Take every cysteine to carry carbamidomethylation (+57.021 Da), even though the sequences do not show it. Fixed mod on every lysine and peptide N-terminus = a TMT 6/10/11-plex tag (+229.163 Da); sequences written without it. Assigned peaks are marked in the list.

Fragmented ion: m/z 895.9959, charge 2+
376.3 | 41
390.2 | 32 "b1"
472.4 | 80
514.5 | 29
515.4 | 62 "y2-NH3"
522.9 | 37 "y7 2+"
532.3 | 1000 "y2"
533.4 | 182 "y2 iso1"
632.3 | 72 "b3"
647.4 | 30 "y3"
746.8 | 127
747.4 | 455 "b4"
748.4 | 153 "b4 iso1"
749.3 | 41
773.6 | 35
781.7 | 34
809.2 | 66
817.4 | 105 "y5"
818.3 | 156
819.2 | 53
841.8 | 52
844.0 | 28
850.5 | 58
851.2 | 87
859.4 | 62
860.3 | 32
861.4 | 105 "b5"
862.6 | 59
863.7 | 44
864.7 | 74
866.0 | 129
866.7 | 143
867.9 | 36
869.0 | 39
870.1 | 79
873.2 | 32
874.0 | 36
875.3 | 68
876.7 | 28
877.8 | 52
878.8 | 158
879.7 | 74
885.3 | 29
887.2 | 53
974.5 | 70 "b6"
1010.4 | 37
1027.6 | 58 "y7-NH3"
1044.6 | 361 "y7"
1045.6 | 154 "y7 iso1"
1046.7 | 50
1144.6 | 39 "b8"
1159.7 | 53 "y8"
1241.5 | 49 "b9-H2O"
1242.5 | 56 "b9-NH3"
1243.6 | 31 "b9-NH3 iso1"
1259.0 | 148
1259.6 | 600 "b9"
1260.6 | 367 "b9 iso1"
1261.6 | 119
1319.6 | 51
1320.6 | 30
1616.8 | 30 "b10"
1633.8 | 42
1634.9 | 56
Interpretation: CLEDNLGIDKR
Chance of being right: 0.99
PTMs: only the fixed ones; Calculated mass: 1789.9762 Da; Precursor error: +0.6 ppm; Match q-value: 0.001; Measured neutral mass: 1789.977 Da; Order taken from the database: L2-E3, G7-I8

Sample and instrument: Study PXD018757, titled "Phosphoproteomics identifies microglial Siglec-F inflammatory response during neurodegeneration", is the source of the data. Sample: Mus musculus. Sample details: method: TMT labelled, phosphopeptide enrichment, LC-MS/MS. Proteolysis was carried out with trypsin. Fragmentation | CID. Fragment m/z values are accurate only to about 0.5.